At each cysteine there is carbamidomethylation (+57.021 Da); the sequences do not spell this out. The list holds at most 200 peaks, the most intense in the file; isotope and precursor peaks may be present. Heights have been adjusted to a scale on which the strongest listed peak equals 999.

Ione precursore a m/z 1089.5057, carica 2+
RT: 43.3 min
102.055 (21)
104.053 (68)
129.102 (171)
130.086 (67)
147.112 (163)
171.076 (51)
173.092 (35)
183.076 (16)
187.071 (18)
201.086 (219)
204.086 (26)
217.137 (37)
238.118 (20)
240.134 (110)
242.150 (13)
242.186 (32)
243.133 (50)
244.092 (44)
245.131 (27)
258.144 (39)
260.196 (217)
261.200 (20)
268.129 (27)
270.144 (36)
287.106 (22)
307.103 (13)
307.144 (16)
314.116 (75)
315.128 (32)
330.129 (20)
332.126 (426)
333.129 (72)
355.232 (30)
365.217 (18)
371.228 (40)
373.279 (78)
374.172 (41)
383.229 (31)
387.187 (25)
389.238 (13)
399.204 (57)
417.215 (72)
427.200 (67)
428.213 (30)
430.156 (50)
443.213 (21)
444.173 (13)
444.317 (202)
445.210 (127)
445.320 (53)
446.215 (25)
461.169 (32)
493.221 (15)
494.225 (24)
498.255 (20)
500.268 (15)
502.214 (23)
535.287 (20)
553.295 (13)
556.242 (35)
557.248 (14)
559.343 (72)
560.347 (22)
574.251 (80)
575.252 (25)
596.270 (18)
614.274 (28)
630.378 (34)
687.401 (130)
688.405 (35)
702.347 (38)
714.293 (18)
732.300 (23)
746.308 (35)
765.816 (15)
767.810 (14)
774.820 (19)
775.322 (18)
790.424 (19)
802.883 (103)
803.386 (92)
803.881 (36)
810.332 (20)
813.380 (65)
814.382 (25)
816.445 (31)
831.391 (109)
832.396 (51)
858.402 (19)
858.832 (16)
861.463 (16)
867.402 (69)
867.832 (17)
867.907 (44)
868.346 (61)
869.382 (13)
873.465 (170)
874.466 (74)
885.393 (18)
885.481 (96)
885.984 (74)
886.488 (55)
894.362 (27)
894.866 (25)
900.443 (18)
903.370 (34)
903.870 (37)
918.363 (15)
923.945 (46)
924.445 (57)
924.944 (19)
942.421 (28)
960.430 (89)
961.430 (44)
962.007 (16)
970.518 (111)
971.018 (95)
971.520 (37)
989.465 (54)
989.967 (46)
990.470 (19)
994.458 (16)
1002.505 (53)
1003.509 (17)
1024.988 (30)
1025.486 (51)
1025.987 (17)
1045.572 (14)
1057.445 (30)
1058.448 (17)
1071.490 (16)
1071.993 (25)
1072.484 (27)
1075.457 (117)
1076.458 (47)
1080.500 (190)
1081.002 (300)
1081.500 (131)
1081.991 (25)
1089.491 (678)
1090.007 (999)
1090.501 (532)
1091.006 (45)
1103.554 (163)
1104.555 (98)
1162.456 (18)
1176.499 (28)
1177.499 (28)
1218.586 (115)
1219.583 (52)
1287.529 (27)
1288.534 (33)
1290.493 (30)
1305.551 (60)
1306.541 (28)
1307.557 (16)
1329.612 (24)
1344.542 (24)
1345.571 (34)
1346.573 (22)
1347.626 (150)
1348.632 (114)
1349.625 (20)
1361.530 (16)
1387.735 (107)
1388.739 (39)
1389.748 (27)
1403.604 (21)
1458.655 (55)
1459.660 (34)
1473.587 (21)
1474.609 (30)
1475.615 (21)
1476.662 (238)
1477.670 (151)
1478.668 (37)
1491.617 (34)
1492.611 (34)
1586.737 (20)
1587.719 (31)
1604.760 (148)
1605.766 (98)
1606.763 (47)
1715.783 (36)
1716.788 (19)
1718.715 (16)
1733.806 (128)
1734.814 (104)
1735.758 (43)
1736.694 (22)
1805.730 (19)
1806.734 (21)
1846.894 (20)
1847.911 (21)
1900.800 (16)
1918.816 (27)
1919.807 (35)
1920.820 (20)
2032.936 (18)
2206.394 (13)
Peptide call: EAMIEKEEDTEGEGADALIK [near certain]
Mods: none; Formula: C90H148N22O38S; Theoretical neutral mass: 2177.0046 Da; Mass error: -3.5 ppm; Share of listed intensity explained: 65%; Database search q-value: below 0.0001; From protein: Spectrin alpha chain, non-erythrocytic 1-like (LOC116308157, A0A6P8J9G7); Precursor neutral mass: 2176.997 Da; Order not shown by the fragments: none
Matched peaks: 147.112 y1 +K, 260.196 y2 +I, 373.279 y3 +L, 444.317 y4 +A, 559.343 y5 +D, 630.378 y6 +A, 687.401 y7 +G, 816.445 y8 +E, 873.465 y9 +G, 1002.505 y10 +E, 1103.554 y11 +T, 1218.586 y12 +D, 1347.626 y13 +E, 1476.662 y14 +E, 1604.760 y15 +K, 802.883 y15²⁺, 1733.806 y16 +E, 867.402 y16²⁺, 1846.894 y17 +I, 923.945 y17²⁺, 989.465 y18²⁺ +M, 1024.988 y19²⁺ +A, 201.086 b2 +EA, 332.126 b3 +M, 445.210 b4 +I, 574.251 b5 +E, 702.347 b6 +K, 831.391 b7 +E, 960.430 b8 +E, 1075.457 b9 +D, 1176.499 b10 +T, 1305.551 b11 +E, 1491.617 b13 +GE, 746.308 b13²⁺, 774.820 b14²⁺ +G, 810.332 b15²⁺ +A, 1805.730 b17 +DA, 903.370 b17²⁺, 1918.816 b18 +L, 129.102 y1-H2O, 130.086 y1-NH3, 242.186 y2-H2O, 1329.612 y13-H2O, 1458.655 y14-H2O, 1586.737 y15-H2O, 1715.783 y16-H2O, 858.402 y16-H2O²⁺, 183.076 b2-H2O, 314.116 b3-H2O, 427.200 b4-H2O, 556.242 b5-H2O, 813.380 b7-H2O, 942.421 b8-H2O, 1057.445 b9-H2O, 1287.529 b11-H2O, 1473.587 b13-H2O, 765.816 b14-H2O²⁺, 894.362 b17-H2O²⁺, 1900.800 b18-H2O, 102.055 a1, 173.092 a2, 417.215 a4, 1080.500 p-H2O²⁺, 1081.002 p-NH3²⁺, 187.071 int(EG), 217.137 int(MI-CO), 240.134 int(EK-H2O), 243.133 int(IE), 244.092 int(GEG), 245.131 int(MI), 258.144 int(EK), 315.128 int(GEGA), 371.228 int(IEK), 374.172 int(MIE), 387.187 int(EKE), 500.268 int(IEKE), 502.214 int(KEED), 104.053 imm. M, 261.200 y2 M+1, 333.129 b3 M+1, 445.320 y4 M+1, 446.215 b4 M+1, 557.248 b5-H2O M+1, 560.347 y5 M+1, 575.252 b5 M+1, 688.405 y7 M+1, 775.322 b14²⁺ M+1, 803.386 y15²⁺ M+1, 803.881 y15²⁺ M+2, 814.382 b7-H2O M+1, 832.396 b7 M+1, 867.907 y16²⁺ M+1, 874.466 y9 M+1, 894.866 b17-H2O²⁺ M+1, 903.870 b17²⁺ M+1, 924.445 y17²⁺ M+1, 924.944 y17²⁺ M+2, 961.430 b8 M+1, 989.967 y18²⁺ M+1, 990.470 y18²⁺ M+2, 1003.509 y10 M+1, 1025.486 y19²⁺ M+1, 1025.987 y19²⁺ M+2, 1058.448 b9-H2O M+1, 1076.458 b9 M+1, 1081.500 p-NH3²⁺ M+1, 1104.555 y11 M+1, 1177.499 b10 M+1, 1219.583 y12 M+1, 1288.534 b11-H2O M+1, 1348.632 y13 M+1, 1349.625 y13 M+2, 1459.660 y14-H2O M+1, 1477.670 y14 M+1, 1478.668 y14 M+2, 1492.611 b13 M+1, 1605.766 y15 M+1, 1606.763 y15 M+2, 1716.788 y16-H2O M+1, 1734.814 y16 M+1, 1806.734 b17 M+1, 1847.911 y17 M+1, 1919.807 b18 M+1, 1920.820 b18 M+2

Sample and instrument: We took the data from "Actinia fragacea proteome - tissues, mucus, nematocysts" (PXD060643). The sample is from Actinia fragacea. Sample conditions: material: nematocysts; extract: SDT buffer protein extract, trypsin digest. The digesting enzyme was trypsin. The mass spectrometer was Q Exactive HF.